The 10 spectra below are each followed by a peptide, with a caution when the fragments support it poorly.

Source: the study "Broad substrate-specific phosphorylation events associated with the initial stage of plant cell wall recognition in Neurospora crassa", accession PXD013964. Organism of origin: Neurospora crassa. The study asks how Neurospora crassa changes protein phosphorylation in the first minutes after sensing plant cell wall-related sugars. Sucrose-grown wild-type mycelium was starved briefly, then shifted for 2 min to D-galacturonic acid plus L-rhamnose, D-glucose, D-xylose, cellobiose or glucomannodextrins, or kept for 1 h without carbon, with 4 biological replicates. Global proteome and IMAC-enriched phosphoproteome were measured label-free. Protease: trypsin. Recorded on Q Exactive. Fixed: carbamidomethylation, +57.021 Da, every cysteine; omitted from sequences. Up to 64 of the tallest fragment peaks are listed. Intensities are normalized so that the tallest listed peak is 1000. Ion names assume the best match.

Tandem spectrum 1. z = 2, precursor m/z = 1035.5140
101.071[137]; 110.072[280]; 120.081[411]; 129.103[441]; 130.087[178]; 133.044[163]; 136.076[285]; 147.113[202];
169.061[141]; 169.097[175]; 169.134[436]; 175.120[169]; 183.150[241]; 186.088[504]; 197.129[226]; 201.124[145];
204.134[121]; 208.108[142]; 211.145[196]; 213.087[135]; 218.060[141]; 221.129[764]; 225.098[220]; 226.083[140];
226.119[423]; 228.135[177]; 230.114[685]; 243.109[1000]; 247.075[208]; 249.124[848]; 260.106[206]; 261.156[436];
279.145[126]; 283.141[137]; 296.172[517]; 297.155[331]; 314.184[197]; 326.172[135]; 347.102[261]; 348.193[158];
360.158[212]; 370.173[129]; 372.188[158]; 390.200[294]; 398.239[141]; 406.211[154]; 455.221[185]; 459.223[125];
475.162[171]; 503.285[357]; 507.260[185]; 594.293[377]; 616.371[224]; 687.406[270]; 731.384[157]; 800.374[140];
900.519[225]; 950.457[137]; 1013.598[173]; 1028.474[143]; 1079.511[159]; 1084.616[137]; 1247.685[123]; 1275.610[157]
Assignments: y1 +K at 147.113 | y2 +G at 204.134 | y3 +G at 261.156 | y4 +E at 390.200 | y5 +L at 503.285 | y6 +L at 616.371 | y7 +A at 687.406 | y9 +NV at 900.519 | y10 +I at 1013.598 | b2 +TF at 249.124 | b3 +V at 348.193 | y1-H2O at 129.103 | y1-NH3 at 130.087 | y4-H2O at 372.188 | a2 at 221.129 | int(CGE) at 347.102 | int(AINV) at 398.239 | imm(F) at 120.081 | imm(C(cam)) at 133.044 | imm(Y) at 136.076
Candidates, best first: {"TFVCGEQ(deam)YAINVALLEGGK": 0.65, "TFVCGEQYAINVALLEGGK via the M+1 peak": 0.25}
Source protein: 3'(2'),5'-bisphosphate nucleotidase (NCU05342, Q1K8M2); Taxon: Neurospora crassa

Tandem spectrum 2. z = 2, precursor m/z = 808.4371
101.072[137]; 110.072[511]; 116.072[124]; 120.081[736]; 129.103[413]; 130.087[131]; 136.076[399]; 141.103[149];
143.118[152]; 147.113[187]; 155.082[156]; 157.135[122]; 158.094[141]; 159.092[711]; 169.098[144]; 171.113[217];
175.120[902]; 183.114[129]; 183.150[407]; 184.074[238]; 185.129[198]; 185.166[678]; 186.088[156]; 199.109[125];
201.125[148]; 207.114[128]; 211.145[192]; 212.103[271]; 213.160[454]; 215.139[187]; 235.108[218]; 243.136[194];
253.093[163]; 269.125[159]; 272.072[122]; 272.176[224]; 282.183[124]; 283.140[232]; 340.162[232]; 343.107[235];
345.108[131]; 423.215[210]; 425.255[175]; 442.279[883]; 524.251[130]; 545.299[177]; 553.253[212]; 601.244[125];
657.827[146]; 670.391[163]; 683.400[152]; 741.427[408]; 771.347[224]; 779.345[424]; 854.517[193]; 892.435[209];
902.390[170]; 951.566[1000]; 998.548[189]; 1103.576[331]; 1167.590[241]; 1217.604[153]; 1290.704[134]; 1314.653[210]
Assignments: y1 +R at 175.120 | y4 +FCA at 553.253 | y6 +PE at 779.345 | y7 +L at 892.435 | b2 +VI at 213.160 | y1-NH3 at 158.094 | y9-NH3 at 1217.604 | y10-NH3 at 1314.653 | y10-NH3++ at 657.827 | a2 at 185.166 | int(IAP) at 282.183 | imm(F) at 120.081 | imm(W) at 159.092
Candidates, best first: {"VIAPWRLPEFCAR via the M+1 peak": 0.70, "none of these": 0.30}

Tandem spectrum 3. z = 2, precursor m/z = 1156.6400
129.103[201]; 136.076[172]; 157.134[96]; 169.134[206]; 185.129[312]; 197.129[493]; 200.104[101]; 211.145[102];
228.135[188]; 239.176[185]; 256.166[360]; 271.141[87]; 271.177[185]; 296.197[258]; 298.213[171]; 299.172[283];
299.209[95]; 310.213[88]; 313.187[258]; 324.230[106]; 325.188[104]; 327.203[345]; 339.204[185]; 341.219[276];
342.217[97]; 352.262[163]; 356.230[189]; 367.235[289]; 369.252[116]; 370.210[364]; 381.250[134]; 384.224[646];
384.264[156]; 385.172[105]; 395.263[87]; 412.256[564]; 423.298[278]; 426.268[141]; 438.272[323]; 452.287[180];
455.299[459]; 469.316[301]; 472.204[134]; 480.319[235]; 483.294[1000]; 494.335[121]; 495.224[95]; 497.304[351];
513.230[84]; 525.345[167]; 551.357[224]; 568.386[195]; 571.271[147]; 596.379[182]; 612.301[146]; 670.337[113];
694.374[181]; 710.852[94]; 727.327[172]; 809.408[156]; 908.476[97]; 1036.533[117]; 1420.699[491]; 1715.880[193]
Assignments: y6 at 694.374 | y7 +D at 809.408 | y8 +V at 908.476 | y10 +GA at 1036.533 | y14 at 1420.699 | y14++ at 710.852 | y17 +PVV at 1715.880 | b2 +LA at 185.129 | b3 +I at 298.213 | b4 +A at 369.252 | b6 +AG at 497.304 | b7 +V at 596.379 | y1-H2O at 129.103 | y3-H2O at 299.209 | a2 at 157.134 | a6 at 469.316 | a7 at 568.386
Candidates, best first: {"LAIAAGVPVVPGTEGAVDTFEAVK via the M+1 peak": 0.90}
Modifications: none; Chemical formula: C105H171N25O33; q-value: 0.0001; Source protein: Pyruvate carboxylase (suc, Q7SHV6); Taxon: Neurospora crassa

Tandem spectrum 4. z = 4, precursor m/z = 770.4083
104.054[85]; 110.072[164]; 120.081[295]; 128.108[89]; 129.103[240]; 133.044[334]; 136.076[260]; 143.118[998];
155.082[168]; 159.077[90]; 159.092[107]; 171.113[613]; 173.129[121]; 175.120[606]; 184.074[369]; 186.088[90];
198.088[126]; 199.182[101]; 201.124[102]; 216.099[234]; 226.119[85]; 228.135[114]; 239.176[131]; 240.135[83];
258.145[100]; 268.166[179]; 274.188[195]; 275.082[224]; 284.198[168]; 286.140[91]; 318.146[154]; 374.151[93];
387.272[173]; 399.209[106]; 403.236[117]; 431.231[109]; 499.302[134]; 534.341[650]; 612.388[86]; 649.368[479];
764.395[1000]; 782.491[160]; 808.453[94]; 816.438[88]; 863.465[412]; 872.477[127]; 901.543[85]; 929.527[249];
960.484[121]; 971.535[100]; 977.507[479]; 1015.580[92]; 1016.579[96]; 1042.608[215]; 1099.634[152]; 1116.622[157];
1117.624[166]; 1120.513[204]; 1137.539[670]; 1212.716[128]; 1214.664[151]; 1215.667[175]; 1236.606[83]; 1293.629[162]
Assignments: y1 +R at 175.120 | y2 +V at 274.188 | y3 +L at 387.272 | y4 +F at 534.341 | y5 +D at 649.368 | y6 +D at 764.395 | y7 +V at 863.465 | y8 +N at 977.507 | y9 +C at 1137.539 | y10 +V at 1236.606 | y11 +G at 1293.629 | b2 +GL at 171.113 | b3 +L at 284.198 | b8 at 782.491 | b11 +PGY at 1099.634 | b12 +I at 1212.716 | y8-NH3 at 960.484 | y9-NH3 at 1120.513 | a2 at 143.118 | int(PG) at 155.082 | int(TG) at 159.077 | int(AN) at 186.088 | int(NT-H2O) at 198.088 | int(NT) at 216.099 | int(LGS-H2O) at 240.135 | int(LGS) at 258.145 | int(CN) at 275.082 | int(LGD) at 286.140 | int(PGY) at 318.146 | int(VCN) at 374.151 | int(PGYI) at 431.231 | imm(F) at 120.081 | imm(C(cam)) at 133.044 | imm(Y) at 136.076
Candidates, best first: {"GLLGSVVRPGYILGDANTGVCNVDDFLVR via the M+2 peak": 0.95}
Modifications: only the fixed ones; Chemical formula: C135H218N38O42S; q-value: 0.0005; Source protein: Alpha-aminoadipate reductase (lys-3, Q1K933); Taxon: Neurospora crassa

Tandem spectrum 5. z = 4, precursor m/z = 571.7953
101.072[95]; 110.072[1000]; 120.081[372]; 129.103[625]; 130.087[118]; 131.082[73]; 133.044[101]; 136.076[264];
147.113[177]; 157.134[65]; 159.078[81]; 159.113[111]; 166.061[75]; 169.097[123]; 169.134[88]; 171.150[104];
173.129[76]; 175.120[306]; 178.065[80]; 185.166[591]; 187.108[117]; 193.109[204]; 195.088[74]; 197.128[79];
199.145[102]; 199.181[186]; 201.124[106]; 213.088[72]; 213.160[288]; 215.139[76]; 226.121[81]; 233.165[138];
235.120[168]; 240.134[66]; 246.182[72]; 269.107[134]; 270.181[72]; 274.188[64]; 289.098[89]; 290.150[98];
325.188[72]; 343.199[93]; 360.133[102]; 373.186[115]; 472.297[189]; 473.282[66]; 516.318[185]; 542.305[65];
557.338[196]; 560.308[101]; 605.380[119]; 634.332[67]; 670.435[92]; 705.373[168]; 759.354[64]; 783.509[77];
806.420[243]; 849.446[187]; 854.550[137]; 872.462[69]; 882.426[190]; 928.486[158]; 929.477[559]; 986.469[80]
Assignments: y1 +R at 175.120 | y5 at 634.332 | y6 +A at 705.373 | y7 +T at 806.420 | b2 +VS at 187.108 | b7 at 759.354 | b2-H2O at 169.097 | b3-H2O at 240.134 | a2 at 159.113 | imm(H) at 110.072 | imm(C(cam)) at 133.044
Candidates, best first: {"VSAACNRVPVLDGHTACVSLR via the M+2 peak": 0.90}
Modifications: only the fixed ones; Chemical formula: C94H160N32O30S2; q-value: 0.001; Source protein: Aspartate-semialdehyde dehydrogenase (hom-1, Q7SF95); Taxon: Neurospora crassa

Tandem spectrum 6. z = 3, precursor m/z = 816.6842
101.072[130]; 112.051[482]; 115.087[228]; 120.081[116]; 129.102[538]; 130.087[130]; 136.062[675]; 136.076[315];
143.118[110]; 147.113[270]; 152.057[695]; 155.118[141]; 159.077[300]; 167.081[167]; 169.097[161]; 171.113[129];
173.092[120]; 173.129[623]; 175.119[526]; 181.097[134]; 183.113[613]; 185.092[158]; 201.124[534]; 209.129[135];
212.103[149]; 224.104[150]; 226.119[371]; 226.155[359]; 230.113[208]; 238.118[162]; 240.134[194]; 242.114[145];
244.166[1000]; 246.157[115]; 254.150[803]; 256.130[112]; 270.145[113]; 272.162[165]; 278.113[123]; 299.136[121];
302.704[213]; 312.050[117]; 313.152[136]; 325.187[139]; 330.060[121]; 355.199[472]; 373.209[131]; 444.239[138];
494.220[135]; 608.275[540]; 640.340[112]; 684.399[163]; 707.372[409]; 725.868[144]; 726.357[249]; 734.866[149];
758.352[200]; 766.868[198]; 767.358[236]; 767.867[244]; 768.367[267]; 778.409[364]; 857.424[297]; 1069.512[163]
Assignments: y1 +R at 175.119 | y7 at 707.372 | y8 +A at 778.409 | b2 +IS at 201.124 | b2-H2O at 183.113 | b3-H2O at 240.134 | a2 at 173.129 | int(AGT-H2O) at 212.103 | int(AGT) at 230.113 | int(SIA-H2O) at 254.150 | int(SIA) at 272.162 | imm(Y) at 136.076
Candidates, best first: {"ISGYDGSRAES(ph)VS(ph)SIAGTTVSSR via the M+1 peak": 0.15, "ISGYDGSRAES(ph)VSS(ph)IAGTTVSSR via the M+1 peak": 0.10, "ISGYDGS(ph)RAESVS(ph)SIAGTTVSSR via the M+1 peak": 0.10, "ISGYDGS(ph)RAES(ph)VSSIAGTTVSSR via the M+1 peak": 0.05, "none of these": 0.60}

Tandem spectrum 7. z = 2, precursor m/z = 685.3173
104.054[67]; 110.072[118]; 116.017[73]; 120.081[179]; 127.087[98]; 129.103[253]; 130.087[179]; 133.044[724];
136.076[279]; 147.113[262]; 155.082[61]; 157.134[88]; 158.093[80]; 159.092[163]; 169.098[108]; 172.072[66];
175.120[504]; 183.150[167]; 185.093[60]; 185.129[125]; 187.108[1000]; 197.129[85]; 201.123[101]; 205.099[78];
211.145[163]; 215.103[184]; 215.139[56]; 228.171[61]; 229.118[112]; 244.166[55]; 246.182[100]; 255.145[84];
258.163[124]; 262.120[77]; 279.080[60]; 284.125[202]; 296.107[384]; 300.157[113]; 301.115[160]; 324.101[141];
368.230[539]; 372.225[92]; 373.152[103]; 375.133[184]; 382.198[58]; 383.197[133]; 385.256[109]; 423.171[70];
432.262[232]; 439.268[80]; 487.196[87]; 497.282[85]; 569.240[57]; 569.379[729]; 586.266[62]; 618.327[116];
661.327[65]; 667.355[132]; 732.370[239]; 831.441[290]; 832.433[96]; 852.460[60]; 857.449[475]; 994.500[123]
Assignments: y1 +K at 147.113 | y2 +V at 246.182 | y3 +W at 432.262 | y5 +GE at 618.327 | y6 +N at 732.370 | y7 +V at 831.441 | y8 +Y at 994.500 | b2 +DV at 215.103 | b3 +C at 375.133 | y1-H2O at 129.103 | y1-NH3 at 130.087 | y2-H2O at 228.171 | a2 at 187.108 | int(NGE) at 301.115 | int(GEW) at 373.152 | int(VCY) at 423.171 | int(NGEW) at 487.196 | imm(C(cam)) at 133.044 | imm(Y) at 136.076 | imm(W) at 159.092
Candidates, best first: {"DVCYVNGEWVK via the M+1 peak": 0.99}
Modifications: only the fixed ones; Chemical formula: C61H89N15O19S; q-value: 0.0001; Source protein: Succinate-semialdehyde dehydrogenase (NCU00936, V5IQD0); Taxon: Neurospora crassa

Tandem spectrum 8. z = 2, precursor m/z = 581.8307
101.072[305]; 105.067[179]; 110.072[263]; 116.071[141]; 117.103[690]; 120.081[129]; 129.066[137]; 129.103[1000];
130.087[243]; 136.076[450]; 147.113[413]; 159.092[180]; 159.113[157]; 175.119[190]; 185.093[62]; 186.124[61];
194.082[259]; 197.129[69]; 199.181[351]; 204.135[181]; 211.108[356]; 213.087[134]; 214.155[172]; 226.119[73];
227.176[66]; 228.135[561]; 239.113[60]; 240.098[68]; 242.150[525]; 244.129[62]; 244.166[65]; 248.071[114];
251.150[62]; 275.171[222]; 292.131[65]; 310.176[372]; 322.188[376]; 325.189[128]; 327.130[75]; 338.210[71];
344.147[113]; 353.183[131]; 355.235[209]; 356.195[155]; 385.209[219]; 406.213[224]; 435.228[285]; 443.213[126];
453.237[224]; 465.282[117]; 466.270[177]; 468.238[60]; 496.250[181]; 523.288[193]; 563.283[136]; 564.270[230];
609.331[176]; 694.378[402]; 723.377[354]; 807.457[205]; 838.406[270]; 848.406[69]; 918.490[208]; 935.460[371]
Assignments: y1 +K at 147.113 | y2 +Y at 310.176 | y3 +E(me) at 453.237 | y5 +LQ at 694.378 | y6 +I at 807.457 | b2 +VQ at 228.135 | b3 +Q at 356.195 | y1-H2O at 129.103 | y1-NH3 at 130.087 | y3-H2O at 435.228 | y4-H2O at 563.283 | y4-NH3 at 564.270 | y7-NH3 at 918.490 | y8-H2O++ at 523.288 | b2-NH3 at 211.108 | int(QIL) at 355.235 | int(LQE(me)) at 385.209 | imm(Q) at 101.072 | imm(Y) at 136.076
Candidates, best first: {"VQQILQE(me)YK": 0.90}
Modifications: methylation on E7; Chemical formula: C53H87N13O16; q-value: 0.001; Source protein: ATP synthase subunit beta, mitochondrial (atp-2, P23704); Taxon: Neurospora crassa

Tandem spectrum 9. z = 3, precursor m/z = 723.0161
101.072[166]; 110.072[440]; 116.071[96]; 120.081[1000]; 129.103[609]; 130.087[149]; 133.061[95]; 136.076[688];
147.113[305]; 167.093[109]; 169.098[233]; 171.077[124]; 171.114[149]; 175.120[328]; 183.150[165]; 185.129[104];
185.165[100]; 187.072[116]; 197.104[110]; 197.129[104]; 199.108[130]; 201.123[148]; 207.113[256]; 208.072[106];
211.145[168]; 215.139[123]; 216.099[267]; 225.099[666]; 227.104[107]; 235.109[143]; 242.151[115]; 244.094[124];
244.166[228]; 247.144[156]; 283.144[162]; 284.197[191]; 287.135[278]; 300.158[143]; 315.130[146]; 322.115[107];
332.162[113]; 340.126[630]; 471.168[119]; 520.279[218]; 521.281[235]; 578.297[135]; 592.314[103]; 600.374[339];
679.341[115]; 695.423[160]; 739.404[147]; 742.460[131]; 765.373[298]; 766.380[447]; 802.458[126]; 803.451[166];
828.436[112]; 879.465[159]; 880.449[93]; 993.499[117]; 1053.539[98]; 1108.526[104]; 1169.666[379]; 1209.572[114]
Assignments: y1 +K at 147.113 | y5 at 578.297 | y7 +HL at 828.436 | b2 +SH at 225.099 | b3 +D at 340.126 | b4 +M at 471.168 | b11 at 1209.572 | y1-H2O at 129.103 | y1-NH3 at 130.087 | y2-NH3++ at 116.071 | y9-NH3 at 1053.539 | b3-H2O at 322.115 | a2 at 197.104 | imm(Q) at 101.072 | imm(H) at 110.072
Candidates, best first: {"SHDMPEGTLQLEHLMQATK via the M+1 peak": 0.90}
Modifications: none; Chemical formula: C91H148N26O31S2; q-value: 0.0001; Source protein: Myosin-2 (NCU01440, V5INB2); Taxon: Neurospora crassa

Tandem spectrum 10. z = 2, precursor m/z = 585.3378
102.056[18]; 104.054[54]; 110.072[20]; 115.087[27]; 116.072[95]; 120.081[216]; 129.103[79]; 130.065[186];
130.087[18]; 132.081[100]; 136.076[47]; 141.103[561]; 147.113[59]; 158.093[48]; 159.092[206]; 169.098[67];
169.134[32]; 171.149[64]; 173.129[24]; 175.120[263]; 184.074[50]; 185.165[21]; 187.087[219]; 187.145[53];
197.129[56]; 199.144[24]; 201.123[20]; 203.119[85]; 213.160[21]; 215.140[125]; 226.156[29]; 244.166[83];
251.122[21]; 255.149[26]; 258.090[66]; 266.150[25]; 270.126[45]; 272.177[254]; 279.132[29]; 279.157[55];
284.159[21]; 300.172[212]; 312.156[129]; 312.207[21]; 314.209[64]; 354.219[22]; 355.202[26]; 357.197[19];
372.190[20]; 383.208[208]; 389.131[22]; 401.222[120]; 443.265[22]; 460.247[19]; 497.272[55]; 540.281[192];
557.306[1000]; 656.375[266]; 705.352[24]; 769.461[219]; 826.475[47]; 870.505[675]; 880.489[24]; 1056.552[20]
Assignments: y1 +R at 175.120 | y5 at 557.306 | y5++ at 279.157 | y6 +V at 656.375 | y7 +L at 769.461 | y8 +T at 870.505 | b2 +LW at 300.172 | b3 +T at 401.222 | y1-NH3 at 158.093 | y3-NH3 at 372.190 | y5-NH3 at 540.281 | b3-H2O at 383.208 | a2 at 272.177 | int(PA-CO) at 141.103 | int(PA) at 169.098 | int(VP-CO) at 169.134 | int(LV-CO) at 185.165 | int(TL-CO) at 187.145 | int(VP) at 197.129 | int(LV) at 213.160 | int(TL) at 215.140 | int(PAE(me)) at 312.156 | int(TLV) at 314.209 | imm(W) at 159.092
Candidates, best first: {"LWTLVPAE(me)AR": 0.85, "none of these": 0.15}
Modifications: methylation on E8; Chemical formula: C55H88N14O14; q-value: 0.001; Source protein: Large ribosomal subunit protein uL15 (rpl-28, P08978); Taxon: Neurospora crassa